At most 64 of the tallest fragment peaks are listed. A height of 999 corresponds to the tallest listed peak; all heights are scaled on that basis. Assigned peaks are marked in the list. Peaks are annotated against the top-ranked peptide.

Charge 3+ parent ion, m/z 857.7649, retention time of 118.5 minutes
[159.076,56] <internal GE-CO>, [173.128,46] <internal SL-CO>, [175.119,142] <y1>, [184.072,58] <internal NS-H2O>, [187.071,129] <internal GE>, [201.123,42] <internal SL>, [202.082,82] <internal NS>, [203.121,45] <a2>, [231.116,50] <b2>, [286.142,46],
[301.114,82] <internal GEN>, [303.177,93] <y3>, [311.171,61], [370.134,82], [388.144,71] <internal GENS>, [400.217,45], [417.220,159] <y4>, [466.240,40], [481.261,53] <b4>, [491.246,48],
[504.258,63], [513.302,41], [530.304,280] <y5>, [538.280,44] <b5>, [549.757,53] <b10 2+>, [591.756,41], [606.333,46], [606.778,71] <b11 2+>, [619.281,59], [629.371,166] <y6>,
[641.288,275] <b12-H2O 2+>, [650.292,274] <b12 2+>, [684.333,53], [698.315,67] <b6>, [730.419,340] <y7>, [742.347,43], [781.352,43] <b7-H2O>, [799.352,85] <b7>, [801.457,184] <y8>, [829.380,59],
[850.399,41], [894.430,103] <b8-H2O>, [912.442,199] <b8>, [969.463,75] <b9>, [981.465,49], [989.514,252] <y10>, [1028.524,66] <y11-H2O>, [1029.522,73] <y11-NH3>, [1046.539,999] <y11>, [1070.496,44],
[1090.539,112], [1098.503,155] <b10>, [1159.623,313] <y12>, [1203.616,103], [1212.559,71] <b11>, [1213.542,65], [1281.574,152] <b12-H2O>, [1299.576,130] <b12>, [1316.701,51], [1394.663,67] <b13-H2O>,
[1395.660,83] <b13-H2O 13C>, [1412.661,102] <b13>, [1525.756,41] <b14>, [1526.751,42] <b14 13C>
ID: VMLHGC[Carbamidomethyl]TIGENSLIGMGATVLNGAR (prob. 99%)
Chemical formula: C107H183N33O34S3; Theoretical neutral mass: 2570.2767 Da; Precursor mass error: -1.5 ppm; Explained intensity: 83%; From protein: Bacterial transferase family protein (SPO1946, Q5LS24); Species: Ruegeria pomeroyi; Precursor neutral mass: 2570.273 Da

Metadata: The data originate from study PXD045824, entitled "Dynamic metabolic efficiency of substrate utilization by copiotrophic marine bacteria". The study's record names Alteromonas macleodii and Ruegeria pomeroyi DSS-3. The sample: strain: DSS-3; material: cells; medium: acetate. The protease here was trypsin. MS used: Orbitrap Fusion.